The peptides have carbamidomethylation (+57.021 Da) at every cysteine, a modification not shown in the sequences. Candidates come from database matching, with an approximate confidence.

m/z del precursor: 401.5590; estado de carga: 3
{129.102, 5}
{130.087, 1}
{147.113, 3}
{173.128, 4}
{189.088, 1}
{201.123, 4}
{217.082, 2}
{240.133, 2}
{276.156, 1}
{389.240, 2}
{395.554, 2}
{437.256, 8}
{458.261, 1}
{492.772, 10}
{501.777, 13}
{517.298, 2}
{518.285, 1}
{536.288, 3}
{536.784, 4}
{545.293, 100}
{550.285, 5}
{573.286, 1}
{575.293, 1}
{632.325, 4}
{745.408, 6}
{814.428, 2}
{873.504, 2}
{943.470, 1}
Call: LSEKIDQLEK
Certainty: 0.99
Elemental formula: C52H91N13O19
Precursor mass error: -0.2 ppm
Bonds covered: 9 of 9
Precursor neutral mass: 1201.655 Da
Stretches of unproven order: none
Labelled peaks: 147.11 [y1], 276.16 [y2], 389.24 [y3], 517.30 [y4], 632.33 [y5], 745.41 [y6], 873.50 [y7], 437.26 [y7 2+], 501.78 [y8 2+], 545.29 [y9 2+], 201.12 [b2], 458.26 [b4], 814.43 [b7], 129.10 [y1-H2O], 130.09 [y1-NH3], 492.77 [y8-H2O 2+], 536.29 [y9-H2O 2+], 536.78 [y9-NH3 2+], 173.13 [a2], 395.55 [precursor-H2O 3+], 189.09 [int(SE-CO)], 217.08 [int(SE)]

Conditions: Conditions of this sample: run type: standard. The fragmentation method was HCD. These are synthetic peptides, not a digest.